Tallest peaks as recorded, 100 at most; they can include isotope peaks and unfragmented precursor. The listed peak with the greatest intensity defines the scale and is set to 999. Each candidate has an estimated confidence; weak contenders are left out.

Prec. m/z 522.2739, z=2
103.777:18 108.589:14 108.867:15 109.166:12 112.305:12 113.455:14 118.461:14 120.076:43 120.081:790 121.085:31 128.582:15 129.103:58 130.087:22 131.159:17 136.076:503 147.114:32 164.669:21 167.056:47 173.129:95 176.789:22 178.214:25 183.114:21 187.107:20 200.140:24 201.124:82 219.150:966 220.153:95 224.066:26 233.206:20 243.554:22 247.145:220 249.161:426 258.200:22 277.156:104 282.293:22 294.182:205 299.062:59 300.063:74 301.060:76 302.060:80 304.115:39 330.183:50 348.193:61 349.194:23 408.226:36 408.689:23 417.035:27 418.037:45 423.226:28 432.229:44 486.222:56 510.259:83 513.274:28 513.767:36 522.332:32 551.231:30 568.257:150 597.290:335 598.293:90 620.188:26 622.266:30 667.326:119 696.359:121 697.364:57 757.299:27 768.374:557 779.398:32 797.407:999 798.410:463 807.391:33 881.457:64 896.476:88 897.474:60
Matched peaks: [(147.114, "y1"), (294.182, "y2"), (423.226, "y3"), (510.259, "y4"), (597.290, "y5"), (696.359, "y6"), (797.407, "y7"), (896.476, "y8"), (247.145, "b2"), (348.193, "b3"), (129.103, "y1-18"), (130.087, "y1-17"), (277.156, "y2-17"), (779.398, "y7-18"), (330.183, "b3-18"), (219.150, "a2"), (513.274, "p-18(2+)"), (513.767, "p-17(2+)"), (173.129, "internal VT-28"), (183.114, "internal VT-18"), (187.107, "internal VS"), (201.124, "internal VT"), (304.115, "internal SSE"), (120.081, "imm(F)"), (121.085, "imm(F) isotope"), (220.153, "a2 isotope"), (349.194, "b3 isotope"), (598.293, "y5 isotope"), (697.364, "y6 isotope"), (798.410, "y7 isotope"), (897.474, "y8 isotope")]
ID: FVTVSSEFK (99%)
Modifications: none
Share of listed intensity explained: 64%
Bonds covered: 8 of 8
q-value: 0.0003
Protein: Myosin F, putative (PBANKA_1344100, A0A509AP76)
Protein positions: 645-653
Order taken from the database: none

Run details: The sample was obtained from Plasmodium berghei ANKA. Conditions of this sample: strain: ANKA. Protease: trypsin. Tandem mass spectra were obtained on Orbitrap Fusion Lumos.